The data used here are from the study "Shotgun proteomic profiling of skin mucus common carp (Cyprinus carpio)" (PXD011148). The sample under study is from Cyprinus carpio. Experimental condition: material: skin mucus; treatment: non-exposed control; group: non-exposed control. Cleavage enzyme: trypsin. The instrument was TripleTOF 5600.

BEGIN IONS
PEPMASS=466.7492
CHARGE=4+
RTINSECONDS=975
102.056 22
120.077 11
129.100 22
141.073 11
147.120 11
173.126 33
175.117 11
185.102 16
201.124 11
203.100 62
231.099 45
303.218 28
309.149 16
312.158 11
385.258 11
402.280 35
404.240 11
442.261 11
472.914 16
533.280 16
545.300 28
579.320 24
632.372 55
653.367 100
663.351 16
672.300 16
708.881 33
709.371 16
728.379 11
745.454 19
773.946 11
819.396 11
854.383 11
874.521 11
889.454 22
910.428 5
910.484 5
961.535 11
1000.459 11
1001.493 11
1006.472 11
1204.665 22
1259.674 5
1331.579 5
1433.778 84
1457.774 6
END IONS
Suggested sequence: TESLQTSRSEITEVKR
P(correct): 0.99
Modified residues: none
Error: -1.1 ppm
Explained intensity: 60%
Bond coverage: 11 of 15
Protein: Keratin, type I cytoskeletal 13-like isoform X3 (LOC109112079, A0A9Q9Z507)
Protein positions: 280-295
Organism: Cyprinus carpio
Measured neutral mass: 1862.968 Da
Order not fixed by the main ion series: T1-E2, S7-R8, S9-E10, T12-E13
Assignments: {"imm(E)": 102.056, "y(1)": 175.117, "internal-SL": 201.124, "a(2)": 203.100, "b(2)": 231.099, "y(2)": 303.218, "y(3)-NH3": 385.258, "y(3)": 402.280, "y(14) 3+": 545.300, "y(5)": 632.372, "y(11) 2+": 653.367, "y(12)-NH3 2+": 708.881, "y(6)": 745.454, "y(13) 2+": 773.946, "y(8)": 961.535, "y(10)": 1204.665, "y(12)": 1433.778}